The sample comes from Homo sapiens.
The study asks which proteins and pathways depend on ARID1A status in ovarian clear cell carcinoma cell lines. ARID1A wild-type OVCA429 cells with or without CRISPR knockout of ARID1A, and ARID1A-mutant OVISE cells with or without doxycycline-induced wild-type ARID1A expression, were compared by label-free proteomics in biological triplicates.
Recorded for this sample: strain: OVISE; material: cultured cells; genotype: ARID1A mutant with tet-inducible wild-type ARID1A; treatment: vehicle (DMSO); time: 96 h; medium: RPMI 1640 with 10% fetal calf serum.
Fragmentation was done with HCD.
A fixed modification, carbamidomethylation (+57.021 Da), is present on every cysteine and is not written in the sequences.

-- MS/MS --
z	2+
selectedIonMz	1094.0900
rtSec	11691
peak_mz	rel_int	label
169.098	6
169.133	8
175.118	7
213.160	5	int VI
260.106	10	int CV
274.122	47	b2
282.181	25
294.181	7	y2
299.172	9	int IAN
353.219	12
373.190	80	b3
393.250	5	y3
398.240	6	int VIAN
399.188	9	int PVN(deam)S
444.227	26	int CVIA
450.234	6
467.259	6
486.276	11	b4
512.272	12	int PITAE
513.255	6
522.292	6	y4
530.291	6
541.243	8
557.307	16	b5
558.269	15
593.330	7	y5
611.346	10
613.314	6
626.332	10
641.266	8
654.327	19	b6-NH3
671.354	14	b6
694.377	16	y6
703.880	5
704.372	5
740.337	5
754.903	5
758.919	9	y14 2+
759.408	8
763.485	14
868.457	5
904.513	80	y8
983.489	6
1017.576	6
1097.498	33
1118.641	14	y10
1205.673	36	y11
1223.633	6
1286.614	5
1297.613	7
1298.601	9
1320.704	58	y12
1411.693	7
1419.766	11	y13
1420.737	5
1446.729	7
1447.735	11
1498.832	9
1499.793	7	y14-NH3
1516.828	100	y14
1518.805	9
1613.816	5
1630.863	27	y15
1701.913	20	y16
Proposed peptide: ICVIANPVN(deam)STIPITAEVFK (confident)
Mods: deamidation on N9
Elemental formula: C99H163N23O30S
Precursor mass error: -0.1 ppm
Backbone bonds with an ion: 15 of 19
Protein: Malate dehydrogenase, mitochondrial (MDH2, P40926)
Taxon: Homo sapiens
Neutral mass: 2186.165 Da